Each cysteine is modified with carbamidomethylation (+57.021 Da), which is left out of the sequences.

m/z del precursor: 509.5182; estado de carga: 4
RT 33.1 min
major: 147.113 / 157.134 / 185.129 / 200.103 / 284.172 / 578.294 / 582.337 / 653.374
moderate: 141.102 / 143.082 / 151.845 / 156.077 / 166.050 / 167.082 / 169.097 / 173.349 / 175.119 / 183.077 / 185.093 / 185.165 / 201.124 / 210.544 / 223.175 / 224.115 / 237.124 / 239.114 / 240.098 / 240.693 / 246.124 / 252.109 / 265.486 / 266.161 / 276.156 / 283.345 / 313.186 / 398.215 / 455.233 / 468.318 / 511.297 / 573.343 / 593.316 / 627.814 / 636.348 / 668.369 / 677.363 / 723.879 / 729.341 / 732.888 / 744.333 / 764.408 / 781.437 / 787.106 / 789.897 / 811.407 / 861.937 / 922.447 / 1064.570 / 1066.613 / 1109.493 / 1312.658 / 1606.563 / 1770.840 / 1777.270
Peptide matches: {"LAQQMENRPSVQAALNHK": "99%"}
Modified residues: none | Chemical formula: C85H143N29O27S | Monoisotopic mass: 2034.0429 Da | Matched intensity: 52% | Bond coverage: 11 of 17 | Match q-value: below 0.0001 | From protein: Chromatin target of PRMT1 protein C-terminal domain-containing protein (chtopa, A0A8P4G027) | Location: 54-71 | Species: Dicentrarchus labrax | Observed mass: 2034.044 Da | Stretches of unproven order: L1-A2, Q4-R8, P9-S10
Explained peaks: {"143.082": "internal AA", "147.113": "y1", "157.134": "a2", "167.082": "internal PS-H2O", "185.093": "internal PS", "185.129": "b2", "200.103": "internal AQ", "224.115": "internal NH-CO", "252.109": "internal NH", "266.161": "y2-H2O", "284.172": "y2", "313.186": "b3", "398.215": "y3", "511.297": "y4", "578.294": "b10^2", "582.337": "y5", "627.814": "b11^2", "636.348": "y6-NH3", "653.374": "y6", "723.879": "y13-NH3^2", "764.408": "y7-NH3", "781.437": "y7", "861.937": "y15^2", "1064.570": "y10"}

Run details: The sample derives from Dicentrarchus labrax. Protease used: trypsin. Instrument of acquisition: Q Exactive.